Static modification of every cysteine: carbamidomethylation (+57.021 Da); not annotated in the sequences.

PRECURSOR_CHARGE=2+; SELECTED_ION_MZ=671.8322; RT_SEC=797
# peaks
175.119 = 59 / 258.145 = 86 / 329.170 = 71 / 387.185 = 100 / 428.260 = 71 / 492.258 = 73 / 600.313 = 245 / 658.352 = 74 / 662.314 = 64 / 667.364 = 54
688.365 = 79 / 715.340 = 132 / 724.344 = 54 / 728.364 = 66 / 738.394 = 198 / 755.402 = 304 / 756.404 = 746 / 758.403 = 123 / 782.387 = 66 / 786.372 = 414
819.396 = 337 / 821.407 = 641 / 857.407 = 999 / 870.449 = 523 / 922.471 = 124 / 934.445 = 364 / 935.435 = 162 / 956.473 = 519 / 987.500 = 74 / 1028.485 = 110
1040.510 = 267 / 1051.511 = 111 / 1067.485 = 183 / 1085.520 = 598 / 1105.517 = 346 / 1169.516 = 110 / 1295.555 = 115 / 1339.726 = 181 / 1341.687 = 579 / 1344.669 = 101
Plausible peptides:
1. SAVEVAADQEAPR | confident, 99%
Precursor mass error: -1.9 ppm
Bonds covered: 7 of 12
Protein: Uncharacterized protein (CHLRE_12g540450v5, A8IYU7)
Protein's organism: Chlamydomonas reinhardtii
Measured neutral mass: 1341.650 Da
Order not shown by the fragments: S1-V3, Q9-P12
Peak identities:
mz,ion
175.119,y1
258.145,b3
387.185,b4
600.313,y5
715.340,y6
786.372,y7
857.407,y8
956.473,y9
1085.520,y10

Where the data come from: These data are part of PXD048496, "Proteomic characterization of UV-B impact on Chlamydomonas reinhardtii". The sample was prepared from Chlamydomonas reinhardtii. Experimental condition: material: cells, membrane-enriched pellet; treatment: UV-B; time: 16 h; medium: High Salt Medium. Proteins were digested with trypsin. MS instrument: Q Exactive HF.